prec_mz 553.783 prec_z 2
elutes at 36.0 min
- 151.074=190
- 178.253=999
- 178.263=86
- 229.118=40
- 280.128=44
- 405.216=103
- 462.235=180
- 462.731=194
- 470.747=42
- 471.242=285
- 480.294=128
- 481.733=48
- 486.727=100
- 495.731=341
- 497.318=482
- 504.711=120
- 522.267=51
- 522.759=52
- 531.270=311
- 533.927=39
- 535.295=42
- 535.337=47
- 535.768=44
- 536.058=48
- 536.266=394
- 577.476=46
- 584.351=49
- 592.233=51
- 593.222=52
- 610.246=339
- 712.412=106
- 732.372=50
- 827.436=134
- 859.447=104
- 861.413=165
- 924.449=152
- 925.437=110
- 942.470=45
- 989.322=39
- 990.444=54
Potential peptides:
- QRLVSQDNF, 99%
Calculated monoisotopic mass: 1105.5516 Da; Intensity explained: 39%; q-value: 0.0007; Measured neutral mass: 1105.551 Da
Fragment annotation: 497.318: b4; 610.246: y5; 471.242: b8(2+); 462.731: b8-NH3(2+); 462.235: b8-H2O(2+); 924.449: b8-NH3; 827.436: b7; 480.294: b4-NH3; 712.412: b6; 405.216: b7-H2O(2+); 593.222: y5-NH3; 592.233: y5-H2O; 584.351: b5; 280.128: y2

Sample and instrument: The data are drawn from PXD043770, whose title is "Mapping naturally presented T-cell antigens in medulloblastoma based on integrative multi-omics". In terms of species, the sample is from Homo sapiens. Experimental condition: material: brain tumor tissue; clinical group: medulloblastoma; extract: HLA class I immunoprecipitation (W6/32). Note that the peptides were measured with no protease digestion. Mass spectrometer: Orbitrap Fusion Lumos. Fragmentation method: CID.